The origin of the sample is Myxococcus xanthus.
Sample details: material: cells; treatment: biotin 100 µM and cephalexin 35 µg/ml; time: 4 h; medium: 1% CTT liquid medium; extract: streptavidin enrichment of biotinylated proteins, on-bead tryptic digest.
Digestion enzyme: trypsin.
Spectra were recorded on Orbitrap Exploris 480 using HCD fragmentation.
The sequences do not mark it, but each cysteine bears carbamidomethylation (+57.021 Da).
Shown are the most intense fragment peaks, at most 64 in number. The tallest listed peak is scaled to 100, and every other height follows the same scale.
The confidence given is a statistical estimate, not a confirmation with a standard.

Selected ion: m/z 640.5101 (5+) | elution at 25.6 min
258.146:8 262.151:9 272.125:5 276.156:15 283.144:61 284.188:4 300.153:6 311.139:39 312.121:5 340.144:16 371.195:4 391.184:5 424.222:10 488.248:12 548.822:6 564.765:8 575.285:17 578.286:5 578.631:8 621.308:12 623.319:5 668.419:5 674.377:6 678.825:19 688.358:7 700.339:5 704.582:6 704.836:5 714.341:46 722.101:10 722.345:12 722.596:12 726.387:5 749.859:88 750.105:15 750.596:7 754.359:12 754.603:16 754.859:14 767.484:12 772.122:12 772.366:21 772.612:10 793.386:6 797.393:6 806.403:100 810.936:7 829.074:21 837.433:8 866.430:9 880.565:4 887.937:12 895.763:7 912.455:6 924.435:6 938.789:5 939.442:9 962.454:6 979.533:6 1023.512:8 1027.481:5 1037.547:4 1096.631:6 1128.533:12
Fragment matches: 276.156 [y2 +EK]; 391.184 [y3 +D]; 674.377 [y6 +VAI]; 837.433 [y7 +Y]; 1023.512 [y8 +W]; 829.074 [y22^3]; 895.763 [y24^3 +AE]; 938.789 [y25^3 +E]; 962.454 [y26^3 +A]; 714.341 [b7]; 258.146 [y2-H2O]; 1128.533 [y20-NH3^2]; 793.386 [b8-H2O]
Top candidate: LAEAEAEPDKEEAKANAAAHEWYVAIDEK
Certainty: 90%
Other candidates: n/a
PTMs: none; Monoisotopic mass: 3197.5153 Da; Neutral mass: 3197.514 Da; Residues whose order the peaks leave open: L1-E3, A6-E7, P8-E21, V24-I26, E28-K29